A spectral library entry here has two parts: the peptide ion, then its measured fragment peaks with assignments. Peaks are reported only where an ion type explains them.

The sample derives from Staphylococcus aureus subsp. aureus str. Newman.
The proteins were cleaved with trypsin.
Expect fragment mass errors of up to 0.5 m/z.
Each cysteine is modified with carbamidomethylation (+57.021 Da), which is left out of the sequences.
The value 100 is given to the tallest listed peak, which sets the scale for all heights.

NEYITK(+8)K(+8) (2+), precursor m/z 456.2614
137.1 4 y1-18
155.1 4 y1
216.1 8 a2
226.1 14 b2-18
244.1 13 b2
291.1 3 y2
390.3 14 b3-17 or y6-18^2
392.3 11 y3
407.2 21 b3
447.0 100 precursor-18^2
505.4 19 y4
520.2 4 b4
621.4 3 b5
650.4 3 y5-18
668.5 69 y5
797.5 6 y6
P(correct): 99%

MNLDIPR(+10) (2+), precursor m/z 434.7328
185.1 6 y1
218.1 2 a2
228.1 1 b2-18
229.0 9 b2-17
246.0 40 b2
282.2 26 y2
312.3 4 y5^2
359.1 22 b3
395.3 32 y3
426.0 54 precursor-18^2
457.2 17 b4-17
474.2 10 b4
510.3 57 y4
559.4 4 a5
570.2 6 b5-17
587.3 11 b5
623.4 100 y5
720.4 5 y6-17
737.4 29 y6
P(correct): 99%

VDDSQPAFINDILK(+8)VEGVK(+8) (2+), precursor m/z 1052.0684
539.5 7 y5
545.3 8 b5
779.9 77 y14^2
901.8 10 y8
944.9 46 y17^2
1016.8 16 y9
1130.8 39 y10
1131.9 9 y10+i
1243.8 44 y11
1390.9 28 y12
1462.0 9 y13
1559.0 100 y14
1559.9 13 y14+i
1793.1 15 b16
P(correct): 99%